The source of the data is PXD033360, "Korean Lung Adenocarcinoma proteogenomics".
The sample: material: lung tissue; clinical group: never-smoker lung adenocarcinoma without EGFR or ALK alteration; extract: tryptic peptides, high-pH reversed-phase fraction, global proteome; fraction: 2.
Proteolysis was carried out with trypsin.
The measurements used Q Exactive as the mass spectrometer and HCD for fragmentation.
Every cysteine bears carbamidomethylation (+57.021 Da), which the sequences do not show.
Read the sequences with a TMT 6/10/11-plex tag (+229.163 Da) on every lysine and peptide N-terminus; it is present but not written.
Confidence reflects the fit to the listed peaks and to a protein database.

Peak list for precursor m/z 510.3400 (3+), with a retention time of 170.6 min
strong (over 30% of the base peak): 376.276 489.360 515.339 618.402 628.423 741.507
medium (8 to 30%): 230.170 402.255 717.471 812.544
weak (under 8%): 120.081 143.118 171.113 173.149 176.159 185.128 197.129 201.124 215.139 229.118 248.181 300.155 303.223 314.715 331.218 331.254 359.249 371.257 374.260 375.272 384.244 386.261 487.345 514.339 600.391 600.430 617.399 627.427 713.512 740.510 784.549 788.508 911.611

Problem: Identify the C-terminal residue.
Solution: K (lysine).

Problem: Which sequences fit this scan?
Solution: TALLLAVELK (confidence 99%)

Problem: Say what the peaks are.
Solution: AV-28 internal 143.12, AV internal 171.11, AL internal 185.13, VE-28 internal 201.12, VE internal 229.12, tag ion 230.17, AVE internal 300.16, a1 303.22, b1 331.22, y1-17 359.25, a2 374.26, y1 376.28, b2-18 384.24, b2 402.26, a3 487.35, y2 489.36, b3 515.34, y3-18 600.39, a4 600.43, y3 618.40, b4 628.42, a5 713.51, y4 717.47, b5 741.51, a6 784.55, y5 788.51, b6 812.54, b7 911.61

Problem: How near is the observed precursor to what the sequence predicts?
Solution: The theoretical m/z is 510.3408, which gives an error of -1.6 ppm.

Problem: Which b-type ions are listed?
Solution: b1, b2, b3, b4, b5, b6 and b7.

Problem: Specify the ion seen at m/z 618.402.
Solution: You are looking at y3 at m/z 618.402, which corresponds to the last 3 residues (ELK), charge 1+.

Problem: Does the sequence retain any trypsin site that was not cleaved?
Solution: No missed sites.